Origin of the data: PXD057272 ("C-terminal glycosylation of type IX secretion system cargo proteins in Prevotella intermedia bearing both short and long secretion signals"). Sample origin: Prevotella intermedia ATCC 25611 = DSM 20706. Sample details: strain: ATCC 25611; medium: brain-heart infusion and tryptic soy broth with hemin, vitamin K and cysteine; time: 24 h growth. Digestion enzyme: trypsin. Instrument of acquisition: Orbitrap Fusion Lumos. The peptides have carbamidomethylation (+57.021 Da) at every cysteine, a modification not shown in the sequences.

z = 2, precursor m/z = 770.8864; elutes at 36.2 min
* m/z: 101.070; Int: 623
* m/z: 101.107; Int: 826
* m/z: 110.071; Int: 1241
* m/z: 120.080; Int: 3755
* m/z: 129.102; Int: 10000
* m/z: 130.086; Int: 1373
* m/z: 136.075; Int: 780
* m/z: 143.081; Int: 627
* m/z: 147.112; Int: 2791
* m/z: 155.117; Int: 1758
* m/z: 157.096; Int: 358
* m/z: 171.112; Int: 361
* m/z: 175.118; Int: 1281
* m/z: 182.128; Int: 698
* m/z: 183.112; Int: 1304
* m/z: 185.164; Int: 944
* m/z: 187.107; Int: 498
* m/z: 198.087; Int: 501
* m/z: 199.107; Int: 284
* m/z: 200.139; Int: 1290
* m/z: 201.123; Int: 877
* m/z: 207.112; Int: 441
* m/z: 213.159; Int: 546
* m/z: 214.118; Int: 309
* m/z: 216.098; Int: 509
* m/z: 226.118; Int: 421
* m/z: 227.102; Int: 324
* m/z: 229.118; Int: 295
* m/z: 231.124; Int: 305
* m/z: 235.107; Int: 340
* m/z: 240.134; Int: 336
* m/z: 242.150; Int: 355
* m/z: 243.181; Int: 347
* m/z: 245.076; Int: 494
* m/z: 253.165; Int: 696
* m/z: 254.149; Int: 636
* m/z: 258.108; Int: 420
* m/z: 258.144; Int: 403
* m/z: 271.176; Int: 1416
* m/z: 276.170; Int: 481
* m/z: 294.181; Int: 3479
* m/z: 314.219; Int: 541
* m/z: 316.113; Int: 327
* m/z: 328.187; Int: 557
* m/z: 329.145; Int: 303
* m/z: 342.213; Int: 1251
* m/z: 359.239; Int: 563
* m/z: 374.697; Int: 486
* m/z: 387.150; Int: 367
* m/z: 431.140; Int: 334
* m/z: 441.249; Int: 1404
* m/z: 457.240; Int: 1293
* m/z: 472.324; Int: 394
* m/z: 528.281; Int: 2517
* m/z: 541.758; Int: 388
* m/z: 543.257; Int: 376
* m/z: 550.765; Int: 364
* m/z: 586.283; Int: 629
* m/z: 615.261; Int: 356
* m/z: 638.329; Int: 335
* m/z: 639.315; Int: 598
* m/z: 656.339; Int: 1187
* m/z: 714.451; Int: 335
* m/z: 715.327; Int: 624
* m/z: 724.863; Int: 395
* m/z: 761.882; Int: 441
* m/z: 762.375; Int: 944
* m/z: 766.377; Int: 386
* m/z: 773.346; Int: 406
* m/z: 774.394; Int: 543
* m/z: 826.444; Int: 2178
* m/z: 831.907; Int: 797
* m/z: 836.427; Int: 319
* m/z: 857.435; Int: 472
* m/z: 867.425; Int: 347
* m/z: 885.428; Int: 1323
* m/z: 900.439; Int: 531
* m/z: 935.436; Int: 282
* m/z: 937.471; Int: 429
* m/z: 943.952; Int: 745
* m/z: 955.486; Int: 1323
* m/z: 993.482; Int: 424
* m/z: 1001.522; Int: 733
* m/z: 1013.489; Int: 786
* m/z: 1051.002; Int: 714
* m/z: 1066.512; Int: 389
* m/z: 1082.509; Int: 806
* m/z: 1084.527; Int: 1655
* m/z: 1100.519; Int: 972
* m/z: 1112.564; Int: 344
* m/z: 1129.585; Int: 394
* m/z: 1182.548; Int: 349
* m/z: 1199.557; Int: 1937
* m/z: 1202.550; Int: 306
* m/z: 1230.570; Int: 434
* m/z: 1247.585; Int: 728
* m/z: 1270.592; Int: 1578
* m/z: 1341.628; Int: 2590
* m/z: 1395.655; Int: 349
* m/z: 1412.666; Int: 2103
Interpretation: KAAADEEGLQSFFK
Reliability: 0.99
Mass error: +0.9 ppm; Peptide ends: one end was not made by the enzyme; Stretches of unproven order: G8-L9
Fragment matches:
101.07,imm. Q
101.11,a1
120.08,imm. F
129.10,y1-H2O
130.09,y1-NH3
143.08,internal AA
147.11,y1
171.11,internal GL
182.13,b2-H2O
183.11,b2-NH3
198.09,internal QS-H2O
200.14,b2
207.11,internal SF-CO
214.12,internal AAA
216.10,internal QS
235.11,internal SF
242.15,internal LQ
243.18,a3
245.08,internal DE
253.17,b3-H2O
254.15,b3-NH3
258.11,internal AAD
271.18,b3
276.17,y2-H2O
294.18,y2
314.22,a4
316.11,internal ADE
329.15,internal AAAD
342.21,b4
387.15,internal AADE
431.14,internal DEEG
441.25,y3
457.24,b5
528.28,y4
541.76,b11-H2O++
550.77,b11++
586.28,b6
638.33,y5-H2O
639.32,y5-NH3
656.34,y5
715.33,b7
761.88,prec-H2O++
762.38,prec-NH3++
826.44,y7
857.44,a9
867.43,b9-H2O
885.43,b9
937.47,y8-H2O
955.49,y8
1013.49,b10
1066.51,y9-H2O
1082.51,b11-H2O
1084.53,y9
1100.52,b11
1199.56,y10
1230.57,b12-NH3
1247.59,b12
1270.59,y11
1341.63,y12
1412.67,y13